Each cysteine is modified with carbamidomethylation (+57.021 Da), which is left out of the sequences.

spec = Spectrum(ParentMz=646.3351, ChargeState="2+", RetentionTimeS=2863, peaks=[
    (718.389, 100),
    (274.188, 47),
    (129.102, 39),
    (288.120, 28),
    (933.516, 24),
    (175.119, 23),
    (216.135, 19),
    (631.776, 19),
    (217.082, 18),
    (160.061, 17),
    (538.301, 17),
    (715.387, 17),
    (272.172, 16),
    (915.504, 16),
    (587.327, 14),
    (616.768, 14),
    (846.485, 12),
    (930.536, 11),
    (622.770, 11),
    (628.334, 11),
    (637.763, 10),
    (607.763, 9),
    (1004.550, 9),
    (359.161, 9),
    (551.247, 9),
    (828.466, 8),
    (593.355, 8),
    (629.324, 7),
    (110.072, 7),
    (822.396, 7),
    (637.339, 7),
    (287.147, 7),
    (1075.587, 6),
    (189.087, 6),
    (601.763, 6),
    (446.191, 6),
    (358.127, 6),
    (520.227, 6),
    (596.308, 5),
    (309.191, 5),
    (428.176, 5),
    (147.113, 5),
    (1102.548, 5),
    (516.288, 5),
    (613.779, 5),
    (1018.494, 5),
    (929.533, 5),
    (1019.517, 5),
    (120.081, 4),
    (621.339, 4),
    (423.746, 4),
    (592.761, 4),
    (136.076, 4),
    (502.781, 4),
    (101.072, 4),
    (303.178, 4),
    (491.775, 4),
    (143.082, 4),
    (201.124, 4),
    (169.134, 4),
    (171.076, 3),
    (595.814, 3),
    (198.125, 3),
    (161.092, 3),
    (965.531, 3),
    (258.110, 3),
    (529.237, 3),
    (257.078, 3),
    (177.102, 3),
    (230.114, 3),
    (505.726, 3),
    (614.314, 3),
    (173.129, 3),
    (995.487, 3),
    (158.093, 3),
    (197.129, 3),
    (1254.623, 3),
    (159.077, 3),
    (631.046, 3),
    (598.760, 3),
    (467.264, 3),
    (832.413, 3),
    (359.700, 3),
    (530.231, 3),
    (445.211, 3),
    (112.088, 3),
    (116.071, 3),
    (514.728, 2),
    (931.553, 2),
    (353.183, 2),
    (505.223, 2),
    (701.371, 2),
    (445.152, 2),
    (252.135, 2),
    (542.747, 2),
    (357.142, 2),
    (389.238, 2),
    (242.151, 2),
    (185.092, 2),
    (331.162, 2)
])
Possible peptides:
1. TDAASKPFAEVR (0.99)
Mods: none
Formula: C56H90N16O19
Monoisotopic mass: 1290.6568 Da
Mass error: -0.9 ppm
Backbone bonds with an ion: 9 of 11
Protein: Peptidyl-prolyl cis-trans isomerase G (PPIG, Q13427)
Precursor neutral mass: 1290.656 Da
Order taken from the database: F8-E10
Fragment annotation: 112.088 -> immonium R-NH3, 120.081 -> immonium F, 143.082 -> AA internal, 158.093 -> y1-NH3, 159.077 -> AS internal, 175.119 -> y1, 189.087 -> a2, 198.125 -> SK-H2O internal, 216.135 -> SK internal, 217.082 -> b2, 230.114 -> AAS internal, 258.110 -> DAA internal, 274.188 -> y2, 288.120 -> b3, 331.162 -> a4, 359.161 -> b4, 359.700 -> y6 2+, 423.746 -> y7 2+, 428.176 -> b5-H2O, 445.211 -> PFAE internal, 446.191 -> b5, 467.264 -> y8 2+, 502.781 -> y9 2+, 538.301 -> y10 2+, 595.814 -> y11 2+, 621.339 -> y5, 637.339 -> prec-H2O 2+, 701.371 -> y6-NH3, 718.389 -> y6, 828.466 -> y7-H2O, 846.485 -> y7, 915.504 -> y8-H2O, 933.516 -> y8, 1004.550 -> y9, 1018.494 -> b10, 1075.587 -> y10

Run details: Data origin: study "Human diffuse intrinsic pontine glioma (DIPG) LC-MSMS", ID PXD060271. The sample was sourced from Homo sapiens. Enzyme: trypsin. The measurements used Q Exactive HF as the mass spectrometer and HCD for fragmentation.